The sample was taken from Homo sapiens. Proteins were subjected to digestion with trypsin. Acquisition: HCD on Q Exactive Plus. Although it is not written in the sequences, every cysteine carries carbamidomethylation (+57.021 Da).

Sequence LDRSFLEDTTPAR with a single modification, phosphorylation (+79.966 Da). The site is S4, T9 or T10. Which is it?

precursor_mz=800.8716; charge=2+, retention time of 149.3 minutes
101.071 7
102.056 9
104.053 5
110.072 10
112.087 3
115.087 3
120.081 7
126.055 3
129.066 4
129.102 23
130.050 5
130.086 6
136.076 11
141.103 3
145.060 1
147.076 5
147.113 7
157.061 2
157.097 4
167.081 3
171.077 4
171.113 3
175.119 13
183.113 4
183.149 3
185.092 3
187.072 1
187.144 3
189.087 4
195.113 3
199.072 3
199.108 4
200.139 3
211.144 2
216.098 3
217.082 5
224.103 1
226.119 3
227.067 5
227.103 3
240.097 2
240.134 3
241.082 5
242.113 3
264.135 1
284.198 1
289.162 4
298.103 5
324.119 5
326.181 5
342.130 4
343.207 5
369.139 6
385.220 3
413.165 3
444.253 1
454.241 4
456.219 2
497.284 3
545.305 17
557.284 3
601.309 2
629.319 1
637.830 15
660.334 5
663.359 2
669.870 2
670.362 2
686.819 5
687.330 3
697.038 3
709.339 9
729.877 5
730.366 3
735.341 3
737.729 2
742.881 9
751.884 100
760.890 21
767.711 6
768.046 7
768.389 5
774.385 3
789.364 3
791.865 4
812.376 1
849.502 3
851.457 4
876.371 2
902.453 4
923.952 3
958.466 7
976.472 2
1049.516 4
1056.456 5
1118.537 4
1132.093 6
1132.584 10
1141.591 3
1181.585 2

The modified residue is S4: LDRS[Phospho]FLEDTTPAR. The signal assigned to y5+ at 545.305, y6+ at 660.334 and b8+ at 1056.456 is compatible with S4 and not with T9. y5+ at 545.305, y6+ at 660.334 and b8+ at 1056.456 will fit S4 but will not fit T10.

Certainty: 99%
What each peak is:
102.056 E immonium
112.087 R-NH3 immonium
120.081 F immonium
175.119 y1+
326.181 y3-NH3+
343.207 y3+
385.220 b3+
444.253 y4+
454.241 b4-H3PO4+
545.305 y5+
601.309 b5-H3PO4+
629.319 b11-H3PO4++
637.830 y11-H3PO4++
660.334 y6+
686.819 y11++
751.884 precursor-H3PO4++
789.364 y7+
791.865 precursor-H2O++
812.376 b6+
902.453 y8+
958.466 b8-H3PO4+
1049.516 y9+
1056.456 b8+
1118.537 y10-H3PO4+